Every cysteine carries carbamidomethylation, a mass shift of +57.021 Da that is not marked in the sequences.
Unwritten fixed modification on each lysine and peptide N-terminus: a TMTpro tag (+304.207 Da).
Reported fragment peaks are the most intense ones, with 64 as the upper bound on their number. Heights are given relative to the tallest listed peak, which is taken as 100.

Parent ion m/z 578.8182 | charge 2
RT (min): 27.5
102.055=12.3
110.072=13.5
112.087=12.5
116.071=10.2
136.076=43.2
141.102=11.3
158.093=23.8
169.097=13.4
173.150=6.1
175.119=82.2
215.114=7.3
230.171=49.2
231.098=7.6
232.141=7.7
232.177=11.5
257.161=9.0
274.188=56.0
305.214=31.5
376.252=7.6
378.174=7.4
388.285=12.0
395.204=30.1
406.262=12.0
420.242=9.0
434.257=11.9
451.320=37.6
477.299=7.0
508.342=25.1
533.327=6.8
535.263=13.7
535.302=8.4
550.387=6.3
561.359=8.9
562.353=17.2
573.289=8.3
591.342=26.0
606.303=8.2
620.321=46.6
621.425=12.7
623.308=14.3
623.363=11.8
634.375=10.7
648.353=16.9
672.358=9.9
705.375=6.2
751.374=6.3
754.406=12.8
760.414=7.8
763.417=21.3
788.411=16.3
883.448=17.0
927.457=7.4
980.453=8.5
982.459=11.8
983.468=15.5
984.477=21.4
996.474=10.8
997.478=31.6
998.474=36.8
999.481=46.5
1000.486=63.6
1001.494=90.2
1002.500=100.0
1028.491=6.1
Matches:
1. TANYEVR (98%)
Modified residues: only the fixed ones | Formula: C44[13C]7H82N12[15N]2O16 | Calculated monoisotopic mass: 1155.6209 Da | Error: +0.8 ppm | Backbone bonds with an ion: 6 of 6 | Measured neutral mass: 1155.622 Da
Fragment annotation: y1 (175.119), y2 (274.188), y6 (751.374), b1 (406.262), b2 (477.299), b3 (591.342), b4 (754.406), b5 (883.448), y1-NH3 (158.093), y2-NH3 (257.161), immonium E (102.055), immonium R-NH3 (112.087), immonium Y (136.076), tag ion (305.214)

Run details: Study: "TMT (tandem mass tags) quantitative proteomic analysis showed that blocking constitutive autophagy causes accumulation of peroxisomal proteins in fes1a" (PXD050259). Sample organism: Arabidopsis thaliana. Cleaved with trypsin. Acquisition: HCD on Q Exactive HF.